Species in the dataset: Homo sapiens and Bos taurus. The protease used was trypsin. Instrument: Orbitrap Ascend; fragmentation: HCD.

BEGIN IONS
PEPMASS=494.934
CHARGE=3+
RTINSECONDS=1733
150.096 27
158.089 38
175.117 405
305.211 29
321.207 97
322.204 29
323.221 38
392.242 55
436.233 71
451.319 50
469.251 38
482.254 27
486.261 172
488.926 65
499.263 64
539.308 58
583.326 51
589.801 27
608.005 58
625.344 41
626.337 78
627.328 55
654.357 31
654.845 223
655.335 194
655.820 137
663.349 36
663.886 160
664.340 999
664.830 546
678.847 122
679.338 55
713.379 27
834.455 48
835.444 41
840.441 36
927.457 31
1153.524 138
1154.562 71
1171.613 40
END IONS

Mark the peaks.
y1 175.117, y4 486.261, b1 392.242, b2 539.308, b3 626.337, b4 713.379, b6(2+) 499.263, b9(2+) 654.845, y1-NH3 158.089, y5-NH3 625.344, y8-NH3 927.457, prec-H2O(3+) 488.926, cleaved tag 305.211

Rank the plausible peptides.
[+304.2071]-SFSSQRPVDR (99%)

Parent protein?
Protein PRRC2C (PRRC2C, Q9Y520, Homo sapiens), residues 1542 to 1551.